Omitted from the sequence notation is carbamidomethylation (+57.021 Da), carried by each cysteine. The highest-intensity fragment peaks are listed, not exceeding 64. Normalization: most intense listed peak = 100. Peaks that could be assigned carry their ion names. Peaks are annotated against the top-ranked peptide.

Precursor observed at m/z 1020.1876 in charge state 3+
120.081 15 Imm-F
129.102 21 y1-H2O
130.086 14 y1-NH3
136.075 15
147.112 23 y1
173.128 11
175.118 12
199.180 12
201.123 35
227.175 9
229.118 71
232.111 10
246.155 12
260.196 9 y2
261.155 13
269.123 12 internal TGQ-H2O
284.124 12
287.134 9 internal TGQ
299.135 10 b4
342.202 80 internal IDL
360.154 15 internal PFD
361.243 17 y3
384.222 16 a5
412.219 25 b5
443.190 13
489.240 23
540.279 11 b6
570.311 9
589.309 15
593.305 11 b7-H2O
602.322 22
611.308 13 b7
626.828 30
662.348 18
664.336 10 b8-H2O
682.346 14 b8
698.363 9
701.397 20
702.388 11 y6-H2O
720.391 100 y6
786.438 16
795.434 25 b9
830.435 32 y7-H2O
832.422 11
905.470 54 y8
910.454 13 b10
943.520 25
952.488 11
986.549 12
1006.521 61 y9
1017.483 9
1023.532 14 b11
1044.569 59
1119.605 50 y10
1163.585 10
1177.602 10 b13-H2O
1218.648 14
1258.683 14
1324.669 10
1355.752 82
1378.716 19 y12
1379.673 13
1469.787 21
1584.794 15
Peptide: SGPGIQAAIDLTAGAAGGTACVLTGQPFDTIK (prob. 99%)
Modified residues: only the fixed ones
Formula: C132H216N36O45S
Precursor mass error: -1.0 ppm
Matched intensity: 51%
Cleavages seen: 16 of 31
Protein's organism: Homo sapiens
Measured neutral mass: 3057.541 Da

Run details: Sample organism: Homo sapiens. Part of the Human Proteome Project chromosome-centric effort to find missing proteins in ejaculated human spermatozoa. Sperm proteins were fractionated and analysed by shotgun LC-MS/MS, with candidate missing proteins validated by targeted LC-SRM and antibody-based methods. Sample conditions: material: ejaculated spermatozoa. Cleaved with trypsin. The fragmentation method was HCD.